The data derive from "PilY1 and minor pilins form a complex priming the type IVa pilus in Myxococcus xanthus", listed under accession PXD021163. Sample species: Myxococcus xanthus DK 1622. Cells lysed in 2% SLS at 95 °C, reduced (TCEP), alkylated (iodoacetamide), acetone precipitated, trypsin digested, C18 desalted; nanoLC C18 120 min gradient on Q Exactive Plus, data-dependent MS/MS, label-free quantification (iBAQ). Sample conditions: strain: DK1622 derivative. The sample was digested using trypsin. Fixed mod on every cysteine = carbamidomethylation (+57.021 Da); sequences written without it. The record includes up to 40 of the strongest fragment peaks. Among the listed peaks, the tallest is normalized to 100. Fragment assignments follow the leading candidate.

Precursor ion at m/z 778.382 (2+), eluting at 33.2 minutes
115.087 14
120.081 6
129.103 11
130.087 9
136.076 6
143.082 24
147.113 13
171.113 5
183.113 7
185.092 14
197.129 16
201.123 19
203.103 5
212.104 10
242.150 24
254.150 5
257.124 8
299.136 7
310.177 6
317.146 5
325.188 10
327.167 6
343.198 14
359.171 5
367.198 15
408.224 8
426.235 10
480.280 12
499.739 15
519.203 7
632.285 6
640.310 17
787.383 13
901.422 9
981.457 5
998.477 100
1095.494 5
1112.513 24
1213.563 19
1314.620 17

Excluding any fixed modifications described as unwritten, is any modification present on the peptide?
No modification to report.

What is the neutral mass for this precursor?
It comes to 1554.749 Da, via (m/z − 1.00728) × 2.

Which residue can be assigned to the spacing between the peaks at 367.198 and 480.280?
The interval measures 113.082 and matches leucine or isoleucine (L/I), residue mass 113.084.

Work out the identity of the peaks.
147.113,y1 +K
310.177,y2 +Y
367.198,y3 +G
480.280,y4 +L
640.310,y5 +C
787.383,y6 +F
901.422,y7 +N
998.477,y8 +P
499.739,y8++
1112.513,y9 +N
1213.563,y10 +T
1314.620,y11 +T
143.082,b2 +AA
242.150,b3 +V
343.198,b4 +T
129.103,y1-H2O
130.087,y1-NH3
981.457,y8-NH3
1095.494,y9-NH3
325.188,b4-H2O
426.235,b5-H2O
115.087,a2
171.113,internal AV
183.113,internal VT-H2O
185.092,internal TT-H2O
201.123,internal VT
203.103,internal TT
212.104,internal NP
299.136,internal TTN-H2O
317.146,internal TTN
359.171,internal PNF
519.203,internal PNFC
632.285,internal PNFCL
120.081,immonium F
136.076,immonium Y

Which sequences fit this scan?
AAVTTNPNFCLGYK
Assignment confidence: very high

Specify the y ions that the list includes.
y1, y2, y3, y4, y5, y6, y7, y8, y9, y10 and y11.

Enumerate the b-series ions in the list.
b2, b3 and b4.

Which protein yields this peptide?
Social gliding motility protein Tgl (tgl, Q1D7T6), residues 162 to 175.